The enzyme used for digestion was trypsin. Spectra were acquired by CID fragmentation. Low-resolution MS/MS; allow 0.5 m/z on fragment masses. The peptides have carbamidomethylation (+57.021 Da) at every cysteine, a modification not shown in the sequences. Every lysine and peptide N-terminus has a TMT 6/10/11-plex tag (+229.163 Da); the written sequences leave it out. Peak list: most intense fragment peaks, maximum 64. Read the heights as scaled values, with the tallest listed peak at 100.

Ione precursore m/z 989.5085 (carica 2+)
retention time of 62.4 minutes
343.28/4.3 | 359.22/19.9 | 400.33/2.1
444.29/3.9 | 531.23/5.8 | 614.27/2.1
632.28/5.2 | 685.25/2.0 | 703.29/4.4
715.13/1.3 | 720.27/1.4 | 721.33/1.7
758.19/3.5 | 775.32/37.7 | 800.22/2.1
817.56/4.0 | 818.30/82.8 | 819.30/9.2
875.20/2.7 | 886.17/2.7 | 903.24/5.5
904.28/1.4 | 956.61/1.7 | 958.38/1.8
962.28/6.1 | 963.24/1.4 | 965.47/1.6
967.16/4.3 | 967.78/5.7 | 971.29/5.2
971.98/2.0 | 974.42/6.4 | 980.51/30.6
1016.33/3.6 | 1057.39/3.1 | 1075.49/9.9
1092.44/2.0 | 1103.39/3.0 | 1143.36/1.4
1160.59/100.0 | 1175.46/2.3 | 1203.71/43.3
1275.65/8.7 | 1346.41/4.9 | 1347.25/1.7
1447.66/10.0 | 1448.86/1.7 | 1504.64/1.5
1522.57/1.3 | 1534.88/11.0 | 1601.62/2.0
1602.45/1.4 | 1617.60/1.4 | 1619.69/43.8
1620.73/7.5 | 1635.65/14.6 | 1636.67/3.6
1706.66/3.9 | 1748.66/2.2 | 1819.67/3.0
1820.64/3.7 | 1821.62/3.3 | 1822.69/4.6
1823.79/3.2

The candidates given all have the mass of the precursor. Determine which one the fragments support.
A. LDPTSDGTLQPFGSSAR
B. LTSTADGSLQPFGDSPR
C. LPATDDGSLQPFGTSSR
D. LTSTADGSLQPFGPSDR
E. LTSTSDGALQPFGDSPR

B, LTSTADGSLQPFGDSPR.

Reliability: near certain, 99%
Peaks accounted for:
m/z 343.28: b1
m/z 359.22: y3
m/z 444.29: b2
m/z 614.27: b4-H2O
m/z 632.28: b4
m/z 685.25: b5-H2O
m/z 703.29: b5
m/z 758.19: y7-NH3
m/z 775.32: y7
m/z 800.22: b6-H2O
m/z 818.30: b6
m/z 819.30: b6 isotope
m/z 875.20: b7
m/z 886.17: y8-NH3
m/z 903.24: y8
m/z 904.28: y8 isotope
m/z 962.28: b8
m/z 963.24: b8 isotope
m/z 980.51: p-H2O²⁺
m/z 1016.33: y9
m/z 1057.39: b9-H2O
m/z 1075.49: b9
m/z 1103.39: y10
m/z 1160.59: y11
m/z 1175.46: a10
m/z 1203.71: b10
m/z 1275.65: y12
m/z 1346.41: y13
m/z 1347.25: y13 isotope
m/z 1447.66: y14 or b12
m/z 1504.64: b13
m/z 1534.88: y15
m/z 1601.62: b14-H2O
m/z 1602.45: b14-H2O isotope
m/z 1619.69: b14
m/z 1620.73: b14 isotope
m/z 1635.65: y16
m/z 1636.67: y16 isotope
m/z 1706.66: b15